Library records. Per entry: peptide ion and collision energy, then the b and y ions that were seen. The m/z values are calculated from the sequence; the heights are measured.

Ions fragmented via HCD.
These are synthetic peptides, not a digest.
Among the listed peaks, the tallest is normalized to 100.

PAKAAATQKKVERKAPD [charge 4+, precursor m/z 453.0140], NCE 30
mz 169.0972 abund 29 <b2>
mz 231.0975 abund 43 <y2>
mz 293.6690 abund 5 <y5^2>
mz 297.1921 abund 7 <b3>
mz 302.1347 abund 5 <y3>
mz 368.2292 abund 10 <b4>
mz 434.2560 abund 7 <b9^2>
mz 471.7720 abund 24 <y8^2>
mz 481.2756 abund 12 <y13^3>
mz 503.3071 abund 12 <b14^3>
mz 504.9546 abund 10 <y14^3>
mz 510.3035 abund 5 <b6>
mz 526.9861 abund 19 <b15^3>
mz 535.8195 abund 29 <y9^2>
mz 547.6530 abund 100 <y15^3>
mz 571.3320 abund 31 <y16^3>
mz 599.8488 abund 12 <y10^2>
mz 650.3726 abund 14 <y11^2>
mz 685.8912 abund 17 <y12^2>
mz 715.3734 abund 5 <y6>
mz 721.4097 abund 50 <y13^2>
mz 756.9283 abund 29 <y14^2>
mz 814.4418 abund 12 <y7>
mz 820.9758 abund 7 <y15^2>
mz 942.5367 abund 7 <y8>

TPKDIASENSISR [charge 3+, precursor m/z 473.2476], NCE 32
mz 175.1190 abund 23 <y1>
mz 188.1212 abund 3 <y3^2>
mz 199.1077 abund 8 <b2>
mz 262.1510 abund 58 <y2>
mz 288.6586 abund 2 <y5^2>
mz 313.6790 abund 3 <b6^2>
mz 327.2027 abund 5 <b3>
mz 357.1951 abund 4 <b7^2>
mz 375.2350 abund 44 <y3>
mz 442.2296 abund 18 <b4>
mz 462.2671 abund 73 <y4>
mz 478.7378 abund 3 <b9^2>
mz 522.2538 abund 3 <b10^2>
mz 555.3137 abund 32 <b5>
mz 576.3100 abund 100 <y5>
mz 626.3508 abund 39 <b6>
mz 705.3526 abund 20 <y6>
mz 713.3828 abund 24 <b7>
mz 792.3846 abund 25 <y7>
mz 842.4254 abund 14 <b8>
mz 863.4218 abund 2 <y8>
mz 956.4683 abund 2 <b9>

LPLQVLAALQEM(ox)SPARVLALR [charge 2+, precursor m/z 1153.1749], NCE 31
mz 175.1190 abund 100 <y1>
mz 211.1441 abund 21 <b2>
mz 288.2030 abund 8 <y2>
mz 359.2401 abund 8 <y3>
mz 452.2867 abund 27 <b4>
mz 472.3242 abund 14 <y4>
mz 551.3552 abund 55 <b5>
mz 571.3926 abund 18 <y5>
mz 664.4392 abund 19 <b6>
mz 735.4763 abund 26 <b7>
mz 806.5134 abund 32 <b8>
mz 895.5836 abund 26 <y8>
mz 919.5975 abund 18 <b9>
mz 982.6156 abund 14 <y9>
mz 1047.6561 abund 8 <b10>
mz 1048.1064 abund 10 <y19^2>
mz 1096.6328 abund 6 <y20^2>
mz 1129.6510 abund 12 <y10>
mz 1176.6987 abund 15 <b11>

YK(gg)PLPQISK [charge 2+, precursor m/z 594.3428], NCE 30
mz 147.1128 abund 4 <y1>
mz 234.1448 abund 5 <y2>
mz 347.2289 abund 3 <y3>
mz 406.2085 abund 18 <b2>
mz 512.8111 abund 7 <y8^2>
mz 572.3402 abund 35 <y5>
mz 616.3453 abund 2 <b4>
mz 685.4243 abund 4 <y6>
mz 782.4771 abund 100 <y7>
mz 841.4567 abund 2 <b6>
mz 954.5407 abund 1 <b7>
mz 1024.6150 abund 1 <y8>

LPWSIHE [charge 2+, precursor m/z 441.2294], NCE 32
mz 148.0604 abund 8 <y1>
mz 211.1441 abund 6 <b2>
mz 285.1194 abund 72 <y2>
mz 384.6874 abund 100 <y6^2>
mz 398.2034 abund 12 <y3>
mz 484.2554 abund 10 <b4>
mz 485.2354 abund 43 <y4>
mz 671.3148 abund 64 <y5>
mz 768.3675 abund 19 <y6>